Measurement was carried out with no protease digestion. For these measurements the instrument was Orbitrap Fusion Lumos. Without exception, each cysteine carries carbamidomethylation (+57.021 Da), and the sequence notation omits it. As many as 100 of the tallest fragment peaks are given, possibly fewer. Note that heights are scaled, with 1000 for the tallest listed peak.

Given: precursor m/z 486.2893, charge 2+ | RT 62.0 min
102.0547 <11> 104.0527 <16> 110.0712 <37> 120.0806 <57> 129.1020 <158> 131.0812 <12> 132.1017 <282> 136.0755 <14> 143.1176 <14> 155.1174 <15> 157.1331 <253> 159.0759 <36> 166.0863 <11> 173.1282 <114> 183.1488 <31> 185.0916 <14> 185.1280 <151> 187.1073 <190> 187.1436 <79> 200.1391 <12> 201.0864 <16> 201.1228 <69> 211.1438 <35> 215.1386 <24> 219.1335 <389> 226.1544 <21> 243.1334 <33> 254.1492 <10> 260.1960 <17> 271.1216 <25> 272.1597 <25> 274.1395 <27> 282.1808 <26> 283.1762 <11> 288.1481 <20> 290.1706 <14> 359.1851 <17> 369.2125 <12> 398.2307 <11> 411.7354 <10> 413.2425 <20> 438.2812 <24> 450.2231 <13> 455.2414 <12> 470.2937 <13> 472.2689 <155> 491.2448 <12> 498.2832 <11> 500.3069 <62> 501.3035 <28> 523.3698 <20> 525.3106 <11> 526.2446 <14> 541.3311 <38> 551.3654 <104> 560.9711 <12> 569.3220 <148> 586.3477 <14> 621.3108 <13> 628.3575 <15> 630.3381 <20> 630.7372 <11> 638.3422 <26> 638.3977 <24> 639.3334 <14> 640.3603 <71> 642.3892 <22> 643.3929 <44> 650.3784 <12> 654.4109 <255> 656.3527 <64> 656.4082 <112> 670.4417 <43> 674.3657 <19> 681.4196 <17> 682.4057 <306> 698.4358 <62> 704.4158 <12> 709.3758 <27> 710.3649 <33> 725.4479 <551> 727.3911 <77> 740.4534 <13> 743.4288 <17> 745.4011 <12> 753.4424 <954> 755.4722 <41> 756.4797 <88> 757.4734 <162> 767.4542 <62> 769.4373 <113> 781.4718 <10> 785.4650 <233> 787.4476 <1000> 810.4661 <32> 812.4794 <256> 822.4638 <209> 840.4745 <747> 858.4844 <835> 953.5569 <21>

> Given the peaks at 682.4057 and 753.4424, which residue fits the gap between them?
It works out to 71.0367, which fits alanine (A) (residue mass 71.0371).

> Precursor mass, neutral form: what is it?
Computed: 970.564 Da. Method: (m/z − 1.00728) × 2.

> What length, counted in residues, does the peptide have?
Number of residues: 9.

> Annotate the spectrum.
104.0527	immonium M
131.0812	AS-28 internal
132.1017	y1
157.1331	a2
159.0759	AS internal
183.1488	PL-28 internal
185.1280	b2
201.1228	y2-18
211.1438	PL internal
219.1335	y2
272.1597	y3-18
282.1808	PLA internal
288.1481	MR internal
290.1706	y3
359.1851	AMR internal
369.2125	PLAS internal
411.7354	b8-18(2+)
438.2812	RPLA internal
455.2414	b4-17
472.2689	b4
498.2832	MRPL internal
500.3069	y5
541.3311	a5
569.3220	b5
638.3977	y6-18
654.4109	a6
656.4082	y6
682.4057	b6
725.4479	a7
753.4424	b7
769.4373	y7-18
787.4476	y7
812.4794	a8
822.4638	b8-18
840.4745	b8
858.4844	y8

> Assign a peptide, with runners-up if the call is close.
{"LAMRPLASL": "secure"}

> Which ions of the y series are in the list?
y1, y2, y3, y5, y6, y7 and y8.

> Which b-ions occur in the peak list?
b2, b4, b5, b6, b7 and b8.

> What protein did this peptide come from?
ATP-binding cassette sub-family F member 3 (ABCF3, Q9NUQ8, Homo sapiens), residues 603 to 611.

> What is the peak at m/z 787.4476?
What appears at m/z 787.4476 is y7, namely the last 7 residues (MRPLASL), charge 1+.